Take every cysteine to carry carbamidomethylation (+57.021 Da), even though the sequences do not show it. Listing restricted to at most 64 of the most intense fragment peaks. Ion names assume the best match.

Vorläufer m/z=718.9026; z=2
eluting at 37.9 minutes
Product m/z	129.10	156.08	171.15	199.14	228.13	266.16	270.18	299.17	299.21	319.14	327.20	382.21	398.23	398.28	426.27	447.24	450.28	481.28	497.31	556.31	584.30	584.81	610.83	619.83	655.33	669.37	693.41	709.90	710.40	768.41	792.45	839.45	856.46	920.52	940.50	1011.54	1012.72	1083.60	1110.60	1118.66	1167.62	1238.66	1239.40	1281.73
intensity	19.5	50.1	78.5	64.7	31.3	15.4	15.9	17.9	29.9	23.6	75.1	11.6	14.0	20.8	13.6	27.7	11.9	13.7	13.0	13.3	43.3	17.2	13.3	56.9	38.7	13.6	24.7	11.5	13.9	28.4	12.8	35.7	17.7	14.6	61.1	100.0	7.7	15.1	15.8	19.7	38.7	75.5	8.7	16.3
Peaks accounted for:
y1: 156.08
y2: 319.14
y3: 447.24
y4: 584.30
y5: 655.33
y6: 768.41
y7: 839.45
y8: 940.50
y9: 1011.54
y10: 1110.60
y11: 1167.62
y12: 1238.66
y12++: 619.83
y13++: 669.37
b2: 199.14
b3: 270.18
b4: 327.20
b5: 426.27
b6: 497.31
b12: 1118.66
b13: 1281.73
y12-H2O++: 610.83
a2: 171.15
a4: 299.21
prec-H2O++: 709.90
prec-NH3++: 710.40
int VAG: 228.13
int HK: 266.16
int LAHK: 450.28
Peptide call: VVAGVATALAHKYH
Match confidence: 99%
Modifications: none | Molecular formula: C66H105N19O17 | Intensity explained: 82% | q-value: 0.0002 | Precursor neutral mass: 1435.791 Da

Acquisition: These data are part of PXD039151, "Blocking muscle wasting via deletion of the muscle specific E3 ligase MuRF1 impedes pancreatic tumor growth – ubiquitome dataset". The sample is from Mus musculus. Protein cleavage by trypsin. The instrument was Orbitrap Fusion Lumos, and the fragmentation method was HCD.